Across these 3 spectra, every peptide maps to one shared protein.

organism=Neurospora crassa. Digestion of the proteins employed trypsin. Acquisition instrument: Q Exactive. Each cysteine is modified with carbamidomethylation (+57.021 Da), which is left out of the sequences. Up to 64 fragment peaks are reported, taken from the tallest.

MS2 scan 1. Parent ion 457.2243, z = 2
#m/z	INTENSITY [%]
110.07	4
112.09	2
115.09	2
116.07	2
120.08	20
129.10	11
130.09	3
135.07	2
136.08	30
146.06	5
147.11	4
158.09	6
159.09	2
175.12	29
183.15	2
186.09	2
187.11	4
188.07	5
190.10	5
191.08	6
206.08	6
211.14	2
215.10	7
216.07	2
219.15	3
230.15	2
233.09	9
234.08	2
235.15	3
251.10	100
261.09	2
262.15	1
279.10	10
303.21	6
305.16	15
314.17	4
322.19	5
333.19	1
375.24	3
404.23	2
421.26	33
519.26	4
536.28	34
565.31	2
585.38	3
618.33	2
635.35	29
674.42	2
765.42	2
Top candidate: DYVDVFR
P(correct): 99%
Peak labels:
251.10 → a2+
536.28 → y4+
421.26 → y3+
136.08 → imm Y
635.35 → y5+
175.12 → y1+
120.08 → imm F
305.16 → y2-NH3+
279.10 → b2+
215.10 → internal-VD
158.09 → y1-NH3+
322.19 → y2+
187.11 → internal-VD-CO
314.17 → internal-VDV
519.26 → y4-NH3+
261.09 → b2-H2O+
404.23 → y3-NH3+
112.09 → imm R-NH3
618.33 → y5-NH3+

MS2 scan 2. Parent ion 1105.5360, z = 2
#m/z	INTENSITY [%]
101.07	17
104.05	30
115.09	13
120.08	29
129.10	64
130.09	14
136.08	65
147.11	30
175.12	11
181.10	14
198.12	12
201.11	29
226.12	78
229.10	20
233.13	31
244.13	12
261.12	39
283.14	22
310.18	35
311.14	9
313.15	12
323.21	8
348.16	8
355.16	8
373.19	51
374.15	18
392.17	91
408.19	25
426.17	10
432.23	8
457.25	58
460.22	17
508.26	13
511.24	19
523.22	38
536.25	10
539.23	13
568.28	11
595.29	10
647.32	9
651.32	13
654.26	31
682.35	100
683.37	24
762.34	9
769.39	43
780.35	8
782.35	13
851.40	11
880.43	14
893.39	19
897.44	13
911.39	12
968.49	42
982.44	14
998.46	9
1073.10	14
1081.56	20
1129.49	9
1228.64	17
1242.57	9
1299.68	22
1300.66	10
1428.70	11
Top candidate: MPYFDKEAFLAQSPQFYK
P(correct): 99%
Peak labels:
682.35 → y5+
392.17 → b3+
226.12 → internal-PQ
136.08 → imm Y
129.10 → y1-H2O+
457.25 → y3+
373.19 → internal-PQF
769.39 → y6+
968.49 → y8+
261.12 → internal-PY
523.22 → internal-PYFD
310.18 → y2+
654.26 → b5+
233.13 → internal-PY-CO
147.11 → y1+
104.05 → imm M
201.11 → a2+
120.08 → imm F
408.19 → internal-PYF
283.14 → internal-YF-CO
1299.68 → y11+
1081.56 → y9+
229.10 → b2+
893.39 → b7-H2O+
511.24 → a4+
374.15 → b3-H2O+
460.22 → internal-SPQF
101.07 → imm Q
1228.64 → y10+
982.44 → b8+
130.09 → y1-NH3+
880.43 → y7-NH3+
782.35 → b6+
539.23 → b4+
897.44 → y7+
651.32 → internal-PYFDK
244.13 → internal-DK
911.39 → b7+
313.15 → internal-QSP
198.12 → internal-PQ-CO
568.28 → y4-NH3+
1428.70 → y12+
536.25 → internal-PQFY
426.17 → internal-YFD
1242.57 → b10+
311.14 → internal-YF
1129.49 → b9+
780.35 → internal-PYFDKE
348.16 → internal-EAF

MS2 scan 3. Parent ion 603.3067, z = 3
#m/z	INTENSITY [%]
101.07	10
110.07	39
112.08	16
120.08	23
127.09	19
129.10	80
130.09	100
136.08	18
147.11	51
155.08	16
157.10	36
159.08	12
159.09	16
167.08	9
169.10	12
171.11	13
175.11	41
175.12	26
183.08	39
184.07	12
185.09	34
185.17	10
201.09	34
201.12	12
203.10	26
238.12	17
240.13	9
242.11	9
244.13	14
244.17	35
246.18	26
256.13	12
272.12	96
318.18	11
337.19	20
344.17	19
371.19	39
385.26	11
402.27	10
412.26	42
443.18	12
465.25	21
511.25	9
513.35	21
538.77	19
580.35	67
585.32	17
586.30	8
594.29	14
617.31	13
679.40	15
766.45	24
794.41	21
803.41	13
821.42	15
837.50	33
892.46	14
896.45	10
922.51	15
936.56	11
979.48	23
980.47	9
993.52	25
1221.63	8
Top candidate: TTGPTEDLAKDNYGVVK
P(correct): 99%
Peak labels:
130.09 → y1-NH3+
129.10 → y1-H2O+
147.11 → y1+
175.11 → a2+
185.09 → b2-H2O+
203.10 → b2+
246.18 → y2+
993.52 → y9+
794.41 → y7+
136.08 → imm Y
238.12 → internal-TGP-H2O
922.51 → y8+
803.41 → y15++
443.18 → internal-PTED
256.13 → internal-TGP
402.27 → y4+
242.11 → b3-H2O+
1221.63 → y11+

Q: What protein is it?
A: Aspartate--tRNA ligase, cytoplasmic (NCU00915, Q7SFD2).

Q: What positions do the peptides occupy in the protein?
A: TTGPTEDLAKDNYGVVK (73-89), MPYFDKEAFLAQSPQFYK (321-338), DYVDVFR (546-552).

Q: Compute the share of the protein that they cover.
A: 7% of the sequence (42 out of 594 residues).